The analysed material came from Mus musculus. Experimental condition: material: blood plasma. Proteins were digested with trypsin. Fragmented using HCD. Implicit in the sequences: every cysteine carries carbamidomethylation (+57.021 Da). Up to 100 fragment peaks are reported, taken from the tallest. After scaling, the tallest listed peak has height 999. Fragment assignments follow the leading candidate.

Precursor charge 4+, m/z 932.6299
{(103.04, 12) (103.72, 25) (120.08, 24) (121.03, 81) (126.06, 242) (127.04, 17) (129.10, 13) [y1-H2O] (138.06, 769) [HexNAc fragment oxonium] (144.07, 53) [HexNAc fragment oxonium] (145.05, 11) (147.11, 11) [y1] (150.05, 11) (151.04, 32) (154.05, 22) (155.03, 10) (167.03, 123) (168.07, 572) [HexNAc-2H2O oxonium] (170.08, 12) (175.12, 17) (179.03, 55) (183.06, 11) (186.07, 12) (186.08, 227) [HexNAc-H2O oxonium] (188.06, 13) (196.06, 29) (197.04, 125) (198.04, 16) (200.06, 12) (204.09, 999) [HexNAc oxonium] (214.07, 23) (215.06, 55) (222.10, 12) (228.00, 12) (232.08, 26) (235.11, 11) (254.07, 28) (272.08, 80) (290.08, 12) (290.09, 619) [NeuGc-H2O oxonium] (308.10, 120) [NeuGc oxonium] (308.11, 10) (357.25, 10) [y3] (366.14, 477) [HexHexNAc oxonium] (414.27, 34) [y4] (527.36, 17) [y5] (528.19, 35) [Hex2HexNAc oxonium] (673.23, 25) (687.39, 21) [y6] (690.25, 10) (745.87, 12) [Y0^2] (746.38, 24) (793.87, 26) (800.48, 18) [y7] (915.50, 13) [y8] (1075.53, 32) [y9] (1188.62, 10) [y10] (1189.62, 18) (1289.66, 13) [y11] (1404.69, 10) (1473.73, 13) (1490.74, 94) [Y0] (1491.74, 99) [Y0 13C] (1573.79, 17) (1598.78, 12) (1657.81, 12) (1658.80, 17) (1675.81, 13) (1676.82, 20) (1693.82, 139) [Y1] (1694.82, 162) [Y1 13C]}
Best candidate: N[Glycan:HexNAc4Hex5NeuGc2]STLCDLCIGPLK 90%
PTMs: an N-glycan of composition HexNAc4Hex5NeuGc2 on N1 | Molecular formula: C146H243N23O84S2 | Matched intensity: 77% | Precursor neutral mass: 3726.490 Da